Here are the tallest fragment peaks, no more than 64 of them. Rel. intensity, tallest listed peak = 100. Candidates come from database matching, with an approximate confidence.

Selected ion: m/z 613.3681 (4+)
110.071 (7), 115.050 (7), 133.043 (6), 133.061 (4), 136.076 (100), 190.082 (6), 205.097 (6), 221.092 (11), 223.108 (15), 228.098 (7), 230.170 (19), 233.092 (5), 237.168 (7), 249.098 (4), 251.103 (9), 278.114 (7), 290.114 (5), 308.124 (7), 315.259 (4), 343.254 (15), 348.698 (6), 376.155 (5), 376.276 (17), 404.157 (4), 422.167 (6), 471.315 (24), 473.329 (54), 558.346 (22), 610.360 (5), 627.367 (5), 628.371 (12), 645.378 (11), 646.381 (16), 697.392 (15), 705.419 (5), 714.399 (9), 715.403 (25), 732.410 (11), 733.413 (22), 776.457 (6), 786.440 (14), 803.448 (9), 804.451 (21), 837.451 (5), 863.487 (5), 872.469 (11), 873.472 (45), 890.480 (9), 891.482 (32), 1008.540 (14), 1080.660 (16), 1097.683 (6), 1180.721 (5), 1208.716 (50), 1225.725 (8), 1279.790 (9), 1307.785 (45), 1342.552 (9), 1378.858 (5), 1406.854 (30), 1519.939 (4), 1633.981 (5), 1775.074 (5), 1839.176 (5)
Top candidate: [+229.1629]-K[+229.1629]IQDHQVVINC[+57.0215]AIPK[+229.1629]
Conf.: very likely, 85%
Alternatives: [+229.1629]-IK[+229.1629]QDHQVVINC[+57.0215]AIPK[+229.1629] (long shot, 10%)
The order of two neighbouring residues is in doubt.
Calculated monoisotopic mass: 2449.4448 Da | Mass error: -0.6 ppm | Intensity explained: 32% | Cleavages seen: 8 of 14 | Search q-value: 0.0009 | Source protein: Protein enabled homolog (ENAH, Q8N8S7) | Protein positions: 52-66 | Precursor neutral mass: 2449.443 Da
Fragment matches, taking the likeliest candidate: 110.071 = imm(H), 133.043 = imm(C(cam)), 230.170 = intact tag, 237.168 = y2^2+, 376.276 = y1, 473.329 = y2, 1080.660 = b5, 1180.721 = a6, 1208.716 = b6, 1225.725 = y9-NH3, 1279.790 = a7, 1307.785 = b7, 1378.858 = a8, 1406.854 = b8, 1519.939 = b9, 1633.981 = b10

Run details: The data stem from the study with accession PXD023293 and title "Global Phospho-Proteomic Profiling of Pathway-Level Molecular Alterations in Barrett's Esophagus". The sample was prepared from Homo sapiens. Sample conditions: material: esophageal biopsy; multiplexed: Barrett's esophagus, paired adjacent normal and non-Barrett's control biopsies. The sample was digested using trypsin. The mass spectrometer was Q Exactive HF-X. Fragment m/z values are singly charged equivalents where a charge could be assigned, and as recorded otherwise.